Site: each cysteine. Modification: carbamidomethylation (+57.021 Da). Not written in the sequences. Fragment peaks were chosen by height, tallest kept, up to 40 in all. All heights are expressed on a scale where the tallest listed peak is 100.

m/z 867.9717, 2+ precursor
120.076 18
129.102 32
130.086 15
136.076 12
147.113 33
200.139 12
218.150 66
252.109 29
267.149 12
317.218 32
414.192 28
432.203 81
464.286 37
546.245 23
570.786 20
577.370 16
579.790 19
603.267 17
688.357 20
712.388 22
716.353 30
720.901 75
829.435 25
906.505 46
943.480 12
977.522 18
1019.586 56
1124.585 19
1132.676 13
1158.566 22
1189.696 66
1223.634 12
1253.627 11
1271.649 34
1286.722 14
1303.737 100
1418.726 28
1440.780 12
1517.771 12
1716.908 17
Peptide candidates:
#1 FFHNGLINNTLFVAK | secure, 99%
Modified residues: none; Precursor error: +2.0 ppm; Explained intensity: 88%; Backbone bonds with an ion: 12 of 14; Source protein: Fatty acid synthase subunit alpha (SMACR_00841, A0A8S8ZM27); Protein's organism: Sordaria macrospora; Order not fixed by the main ion series: N9-T10
Assignments:
129.102 → y1-H2O
130.086 → y1-NH3
147.113 → y1
200.139 → y2-H2O
218.150 → y2
252.109 → int. HN
267.149 → a2
317.218 → y3
414.192 → b3-H2O
432.203 → b3
464.286 → y4
546.245 → b4
570.786 → b10-H2O++
577.370 → y5
579.790 → b10++
603.267 → b5
688.357 → a6
712.388 → y13-NH3++
716.353 → b6
720.901 → y13++
829.435 → b7
906.505 → y8
943.480 → b8
1019.586 → y9
1132.676 → y10
1158.566 → b10
1189.696 → y11
1271.649 → b11
1303.737 → y12
1418.726 → b12

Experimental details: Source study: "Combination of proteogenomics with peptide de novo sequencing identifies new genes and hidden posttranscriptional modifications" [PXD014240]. Organism(s): Sordaria macrospora. Sample details: strain: R19027 (wild type); genotype: wild type; genome: PRJNA391581; material: mycelium; time: 7 days; medium: BMM liquid medium; method: trypsin digestion, pH 8. Digestion: trypsin.